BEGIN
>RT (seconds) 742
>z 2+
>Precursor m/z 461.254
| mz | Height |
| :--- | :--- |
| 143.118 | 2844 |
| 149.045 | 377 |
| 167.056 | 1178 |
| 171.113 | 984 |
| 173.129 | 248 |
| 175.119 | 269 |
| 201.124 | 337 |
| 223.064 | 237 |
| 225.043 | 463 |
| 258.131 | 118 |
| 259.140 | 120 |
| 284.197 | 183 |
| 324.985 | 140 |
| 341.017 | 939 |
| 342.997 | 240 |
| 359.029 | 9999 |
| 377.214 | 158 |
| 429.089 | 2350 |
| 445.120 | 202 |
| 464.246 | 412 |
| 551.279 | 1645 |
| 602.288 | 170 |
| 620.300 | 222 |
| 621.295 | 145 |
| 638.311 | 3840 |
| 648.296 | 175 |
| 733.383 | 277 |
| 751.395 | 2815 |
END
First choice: GILSSSTTR (uncertain); GLLSSSTTR (uncertain)
Leucine and isoleucine cannot be told apart here.
Neutral mass: 920.493 Da
Fragment matches under the best match:
175.119	y1+
377.214	y3+
464.246	y4+
551.279	y5+
638.311	y6+
751.395	y7+
171.113	b2+
284.197	b3+
259.140	y2-NH3+
620.300	y6-H2O+
733.383	y7-H2O+
143.118	a2+
173.129	internal LS-CO
201.124	internal LS

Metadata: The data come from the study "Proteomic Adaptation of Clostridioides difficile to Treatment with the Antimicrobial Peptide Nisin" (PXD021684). The sample was sourced from Clostridioides difficile 630. The study follows the proteome of Clostridioides difficile 630Δerm adapting to a sublethal dose of the antimicrobial peptide nisin. Cultures in three biological replicates were sampled before treatment and 90 and 180 min after nisin addition. Cytosolic and membrane-enriched fractions were analysed separately by gel-based LC-MS/MS. Sample conditions: strain: 630Δerm; genotype: wild type; material: cells; medium: brain heart infusion; treatment: none (control, before nisin); time: 0 min; extract: membrane fraction; method: Q Exactive, top10 DDA. Peptides were generated by digestion with trypsin. Tandem mass spectra were obtained by HCD.